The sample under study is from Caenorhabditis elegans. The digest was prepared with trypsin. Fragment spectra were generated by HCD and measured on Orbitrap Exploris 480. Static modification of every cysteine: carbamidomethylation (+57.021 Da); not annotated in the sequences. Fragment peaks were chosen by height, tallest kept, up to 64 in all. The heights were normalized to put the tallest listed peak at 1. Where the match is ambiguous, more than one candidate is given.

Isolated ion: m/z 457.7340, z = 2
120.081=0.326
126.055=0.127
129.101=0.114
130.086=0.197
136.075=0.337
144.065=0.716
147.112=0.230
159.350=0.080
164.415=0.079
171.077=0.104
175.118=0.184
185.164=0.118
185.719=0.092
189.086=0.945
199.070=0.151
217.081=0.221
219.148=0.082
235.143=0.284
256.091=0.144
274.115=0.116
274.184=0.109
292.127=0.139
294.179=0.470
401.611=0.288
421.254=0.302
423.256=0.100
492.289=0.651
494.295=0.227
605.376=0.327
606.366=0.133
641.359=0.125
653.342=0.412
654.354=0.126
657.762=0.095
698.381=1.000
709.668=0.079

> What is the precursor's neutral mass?
913.453 Da, obtained as 2 × (m/z − 1.00728).

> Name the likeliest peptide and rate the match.
DTGFSIFK (prob. 99%)

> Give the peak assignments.
147.112 y1, 294.179 y2, 494.295 y4, 641.359 y5, 698.381 y6, 217.081 b2, 129.101 y1-H2O, 130.086 y1-NH3, 199.070 b2-H2O, 256.091 b3-H2O, 189.086 a2, 274.115 int. GFS-H2O, 292.127 int. GFS, 120.081 imm F